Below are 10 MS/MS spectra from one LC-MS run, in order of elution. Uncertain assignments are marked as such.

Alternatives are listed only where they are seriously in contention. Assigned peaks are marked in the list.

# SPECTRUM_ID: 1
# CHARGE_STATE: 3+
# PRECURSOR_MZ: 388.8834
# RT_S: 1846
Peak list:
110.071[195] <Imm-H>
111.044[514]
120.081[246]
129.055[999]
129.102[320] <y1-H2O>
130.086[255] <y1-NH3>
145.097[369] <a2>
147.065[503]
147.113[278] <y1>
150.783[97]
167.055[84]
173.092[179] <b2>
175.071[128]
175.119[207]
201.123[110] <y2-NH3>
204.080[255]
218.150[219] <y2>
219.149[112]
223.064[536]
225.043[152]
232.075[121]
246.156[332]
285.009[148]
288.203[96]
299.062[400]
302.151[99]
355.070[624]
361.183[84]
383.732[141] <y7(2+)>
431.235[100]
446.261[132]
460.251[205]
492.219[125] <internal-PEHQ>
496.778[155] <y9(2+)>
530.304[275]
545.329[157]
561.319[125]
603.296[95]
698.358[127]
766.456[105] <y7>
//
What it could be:
#1 ATPEHQLAVAK, 0.75
Neutral mass: 1163.628 Da

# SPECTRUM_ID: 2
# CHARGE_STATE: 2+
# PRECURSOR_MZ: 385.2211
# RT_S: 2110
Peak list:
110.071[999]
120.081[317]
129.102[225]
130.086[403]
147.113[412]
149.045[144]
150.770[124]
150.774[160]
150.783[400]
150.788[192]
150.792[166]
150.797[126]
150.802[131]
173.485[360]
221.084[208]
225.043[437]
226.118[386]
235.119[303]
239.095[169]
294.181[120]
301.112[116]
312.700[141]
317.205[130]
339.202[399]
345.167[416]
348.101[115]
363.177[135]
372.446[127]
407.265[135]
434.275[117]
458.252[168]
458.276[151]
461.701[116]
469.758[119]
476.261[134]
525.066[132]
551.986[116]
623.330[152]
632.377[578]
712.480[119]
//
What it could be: unknown
Neutral mass: 768.428 Da

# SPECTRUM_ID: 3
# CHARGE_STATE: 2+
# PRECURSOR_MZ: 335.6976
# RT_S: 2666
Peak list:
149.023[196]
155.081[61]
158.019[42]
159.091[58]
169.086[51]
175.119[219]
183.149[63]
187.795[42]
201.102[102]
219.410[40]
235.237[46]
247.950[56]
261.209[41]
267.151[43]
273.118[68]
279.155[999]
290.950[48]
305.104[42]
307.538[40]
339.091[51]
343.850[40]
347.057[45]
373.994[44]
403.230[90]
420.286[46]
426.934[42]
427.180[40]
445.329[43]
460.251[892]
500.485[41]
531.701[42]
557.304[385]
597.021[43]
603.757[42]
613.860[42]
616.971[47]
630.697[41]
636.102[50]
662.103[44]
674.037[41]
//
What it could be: no confident match
Neutral mass: 669.381 Da

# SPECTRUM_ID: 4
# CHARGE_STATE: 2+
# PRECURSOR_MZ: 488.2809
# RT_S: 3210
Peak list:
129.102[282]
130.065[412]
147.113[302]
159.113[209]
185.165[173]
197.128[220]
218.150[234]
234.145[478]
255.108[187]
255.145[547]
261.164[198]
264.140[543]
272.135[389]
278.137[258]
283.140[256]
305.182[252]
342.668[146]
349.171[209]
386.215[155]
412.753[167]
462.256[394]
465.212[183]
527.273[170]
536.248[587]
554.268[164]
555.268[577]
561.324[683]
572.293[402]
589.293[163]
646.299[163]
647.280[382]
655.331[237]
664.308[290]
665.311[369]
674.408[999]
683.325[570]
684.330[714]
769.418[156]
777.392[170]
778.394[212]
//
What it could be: none found
Neutral mass: 974.547 Da

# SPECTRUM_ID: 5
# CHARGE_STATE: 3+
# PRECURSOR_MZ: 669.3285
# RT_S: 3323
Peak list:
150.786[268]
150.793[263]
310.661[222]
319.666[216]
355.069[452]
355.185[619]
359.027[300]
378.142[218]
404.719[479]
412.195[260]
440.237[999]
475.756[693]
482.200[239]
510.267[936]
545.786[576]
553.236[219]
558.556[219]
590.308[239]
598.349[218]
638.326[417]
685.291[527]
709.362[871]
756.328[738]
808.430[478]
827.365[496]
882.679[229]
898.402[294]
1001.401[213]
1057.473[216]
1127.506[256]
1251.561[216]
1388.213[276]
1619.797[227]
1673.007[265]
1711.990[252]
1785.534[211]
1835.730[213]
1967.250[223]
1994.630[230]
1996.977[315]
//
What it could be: unidentified
Neutral mass: 2004.964 Da

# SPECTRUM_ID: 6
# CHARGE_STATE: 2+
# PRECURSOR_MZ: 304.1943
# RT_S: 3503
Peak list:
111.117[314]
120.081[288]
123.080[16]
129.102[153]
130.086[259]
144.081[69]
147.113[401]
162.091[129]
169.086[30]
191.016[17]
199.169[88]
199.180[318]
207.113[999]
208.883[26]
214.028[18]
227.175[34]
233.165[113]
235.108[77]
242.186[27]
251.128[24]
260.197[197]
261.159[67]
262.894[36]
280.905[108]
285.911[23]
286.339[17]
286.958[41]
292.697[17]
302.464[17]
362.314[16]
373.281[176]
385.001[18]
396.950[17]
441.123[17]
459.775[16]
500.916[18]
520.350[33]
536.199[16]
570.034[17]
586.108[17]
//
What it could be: no reliable match
Neutral mass: 606.374 Da

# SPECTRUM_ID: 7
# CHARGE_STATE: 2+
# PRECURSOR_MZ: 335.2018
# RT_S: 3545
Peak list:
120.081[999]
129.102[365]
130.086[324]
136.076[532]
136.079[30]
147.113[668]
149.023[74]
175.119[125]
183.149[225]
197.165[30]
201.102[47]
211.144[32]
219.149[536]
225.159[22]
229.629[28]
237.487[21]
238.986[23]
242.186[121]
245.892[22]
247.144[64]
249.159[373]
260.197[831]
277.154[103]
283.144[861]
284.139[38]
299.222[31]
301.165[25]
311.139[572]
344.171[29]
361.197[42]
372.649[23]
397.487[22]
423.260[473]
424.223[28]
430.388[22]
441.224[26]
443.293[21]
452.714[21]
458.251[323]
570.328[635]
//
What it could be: unknown
Neutral mass: 668.389 Da

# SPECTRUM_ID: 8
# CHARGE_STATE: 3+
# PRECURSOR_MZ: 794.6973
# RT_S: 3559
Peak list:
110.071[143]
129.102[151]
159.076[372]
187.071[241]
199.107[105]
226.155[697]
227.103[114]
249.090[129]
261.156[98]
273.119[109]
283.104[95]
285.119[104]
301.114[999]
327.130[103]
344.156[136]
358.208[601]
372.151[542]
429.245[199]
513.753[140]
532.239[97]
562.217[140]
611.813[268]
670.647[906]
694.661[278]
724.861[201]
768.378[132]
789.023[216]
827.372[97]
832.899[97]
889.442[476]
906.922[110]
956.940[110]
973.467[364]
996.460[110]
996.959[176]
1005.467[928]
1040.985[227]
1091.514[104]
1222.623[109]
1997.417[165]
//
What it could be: no peptide assigned
Neutral mass: 2381.070 Da

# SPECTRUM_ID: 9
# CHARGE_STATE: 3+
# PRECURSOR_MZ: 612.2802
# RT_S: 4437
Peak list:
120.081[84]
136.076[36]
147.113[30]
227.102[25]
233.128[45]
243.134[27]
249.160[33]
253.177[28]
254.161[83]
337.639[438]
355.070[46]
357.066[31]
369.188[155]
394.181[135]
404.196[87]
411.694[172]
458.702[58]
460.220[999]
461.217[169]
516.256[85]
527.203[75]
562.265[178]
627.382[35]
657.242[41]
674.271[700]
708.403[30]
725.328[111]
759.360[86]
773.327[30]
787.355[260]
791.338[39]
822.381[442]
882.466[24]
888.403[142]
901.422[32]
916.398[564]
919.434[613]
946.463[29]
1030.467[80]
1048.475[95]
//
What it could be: unknown
Neutral mass: 1833.819 Da

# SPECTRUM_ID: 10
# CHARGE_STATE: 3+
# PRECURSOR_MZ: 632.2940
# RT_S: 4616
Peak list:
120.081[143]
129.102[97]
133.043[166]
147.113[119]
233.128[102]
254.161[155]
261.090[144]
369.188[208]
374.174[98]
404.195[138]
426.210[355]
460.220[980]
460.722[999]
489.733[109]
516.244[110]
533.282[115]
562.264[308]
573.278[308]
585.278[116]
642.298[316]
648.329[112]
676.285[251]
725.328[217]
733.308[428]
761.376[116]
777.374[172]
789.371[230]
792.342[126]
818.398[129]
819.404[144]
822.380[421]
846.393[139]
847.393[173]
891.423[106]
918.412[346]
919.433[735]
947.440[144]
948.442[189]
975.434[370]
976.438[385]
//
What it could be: not identified
Neutral mass: 1893.860 Da

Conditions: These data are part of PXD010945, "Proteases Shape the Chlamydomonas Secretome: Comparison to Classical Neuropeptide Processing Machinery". The biological material was derived from Chlamydomonas reinhardtii. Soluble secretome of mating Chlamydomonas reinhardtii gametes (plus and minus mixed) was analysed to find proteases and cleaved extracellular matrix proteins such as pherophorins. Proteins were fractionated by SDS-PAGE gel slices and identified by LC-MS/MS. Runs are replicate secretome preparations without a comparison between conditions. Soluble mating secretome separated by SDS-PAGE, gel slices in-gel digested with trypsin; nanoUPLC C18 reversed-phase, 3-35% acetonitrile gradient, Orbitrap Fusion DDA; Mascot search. Digestion of the proteins employed trypsin. Data were collected on Orbitrap Fusion.